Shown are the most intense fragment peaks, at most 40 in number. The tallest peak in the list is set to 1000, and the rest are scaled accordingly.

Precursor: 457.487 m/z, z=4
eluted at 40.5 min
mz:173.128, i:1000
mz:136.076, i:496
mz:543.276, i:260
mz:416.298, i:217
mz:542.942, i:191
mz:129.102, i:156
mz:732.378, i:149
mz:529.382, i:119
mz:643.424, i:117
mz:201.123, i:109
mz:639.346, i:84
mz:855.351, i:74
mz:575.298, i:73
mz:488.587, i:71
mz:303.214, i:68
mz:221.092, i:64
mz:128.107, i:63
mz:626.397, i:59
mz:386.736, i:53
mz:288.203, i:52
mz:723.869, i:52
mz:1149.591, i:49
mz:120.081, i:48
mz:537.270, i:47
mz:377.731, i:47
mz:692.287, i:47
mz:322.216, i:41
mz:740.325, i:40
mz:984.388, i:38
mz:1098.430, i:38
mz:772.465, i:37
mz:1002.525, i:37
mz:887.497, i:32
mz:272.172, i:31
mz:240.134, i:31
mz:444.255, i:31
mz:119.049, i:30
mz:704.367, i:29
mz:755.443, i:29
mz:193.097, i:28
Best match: SIYGEKFDDENLIRK - 99%
Modified residues: none
Molecular formula: C81H127N21O27
Bond coverage: 11 of 14
Stretches of unproven order: S1-I2, G4-E5, R14-K15
What each peak is: 173.128 (a_2+); 136.076 (Y immonium); 543.276 (y_13+++ 13C); 416.298 (y_3+); 542.942 (y_13+++); 129.102 (y_1-H2O+); 732.378 (y_12++); 529.382 (y_4+); 643.424 (y_5+); 201.123 (b_2+); 639.346 (y_10++); 575.298 (y_9++); 488.587 (y_12+++); 303.214 (y_2+); 221.092 (int YG); 626.397 (y_5-NH3+); 386.736 (y_6++); 723.869 (y_12-NH3++); 1149.591 (y_9+); 120.081 (F immonium); 377.731 (y_6-H2O++); 322.216 (y_5++); 772.465 (y_6+); 1002.525 (y_8+); 887.497 (y_7+); 444.255 (y_7++); 755.443 (y_6-NH3+); 193.097 (int YG-CO)

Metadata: Source species: Homo sapiens. Digestion was done with trypsin. Peptide fragmentation: HCD.